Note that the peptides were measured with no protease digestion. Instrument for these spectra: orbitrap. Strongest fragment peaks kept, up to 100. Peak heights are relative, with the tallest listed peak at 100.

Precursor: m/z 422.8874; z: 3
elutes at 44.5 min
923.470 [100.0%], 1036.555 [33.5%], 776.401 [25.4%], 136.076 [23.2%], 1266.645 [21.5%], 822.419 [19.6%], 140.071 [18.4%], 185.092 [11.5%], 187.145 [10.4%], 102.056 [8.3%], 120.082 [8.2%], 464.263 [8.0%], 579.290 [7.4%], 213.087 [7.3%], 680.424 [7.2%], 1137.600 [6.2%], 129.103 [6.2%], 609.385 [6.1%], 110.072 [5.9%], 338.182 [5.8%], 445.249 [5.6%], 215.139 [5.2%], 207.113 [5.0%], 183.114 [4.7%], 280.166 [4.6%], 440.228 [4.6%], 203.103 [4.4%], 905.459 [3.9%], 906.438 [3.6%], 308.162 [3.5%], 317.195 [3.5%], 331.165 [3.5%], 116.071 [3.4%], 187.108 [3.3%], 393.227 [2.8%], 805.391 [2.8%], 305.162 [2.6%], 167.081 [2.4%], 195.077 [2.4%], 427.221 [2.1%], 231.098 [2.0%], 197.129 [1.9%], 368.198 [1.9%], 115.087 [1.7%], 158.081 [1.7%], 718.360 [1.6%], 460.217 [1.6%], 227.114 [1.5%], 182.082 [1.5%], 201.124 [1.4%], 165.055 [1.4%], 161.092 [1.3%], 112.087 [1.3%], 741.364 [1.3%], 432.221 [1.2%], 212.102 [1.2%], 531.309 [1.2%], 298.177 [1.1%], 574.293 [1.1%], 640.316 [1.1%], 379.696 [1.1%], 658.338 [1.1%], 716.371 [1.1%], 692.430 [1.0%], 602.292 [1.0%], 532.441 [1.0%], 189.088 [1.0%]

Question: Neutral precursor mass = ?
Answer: From (m/z − 1.00728) × 3 we get 1265.640 Da.

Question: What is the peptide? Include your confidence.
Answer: ETITSRDAARF
Reliability: very high, 99%

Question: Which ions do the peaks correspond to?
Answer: a1 102.056 | imm. R-NH3 112.087 | imm. F 120.082 | int(TS-CO) 161.092 | int(TI-CO) 187.145 | int(TS) 189.088 | int(TI-H2O) 197.129 | a2 203.103 | b2-H2O 213.087 | int(TI) 215.139 | b2 231.098 | y2-NH3 305.162 | y6++ 368.198 | y3 393.227 | b4-H2O 427.221 | int(TSRD) 460.217 | y4 464.263 | y5 579.290 | y6-NH3 718.360 | y7-NH3 805.391 | y7 822.419 | y8-H2O 905.459 | y8-NH3 906.438 | y8 923.470 | y9 1036.555 | y10 1137.600 | prec 1266.645

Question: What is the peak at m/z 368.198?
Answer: The ion observed at m/z 368.198 is y6++. It represents the last 6 residues (RDAARF), charge 2+.

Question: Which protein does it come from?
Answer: Signal peptide peptidase (HM13, Q8TCT9), residues 68 to 78.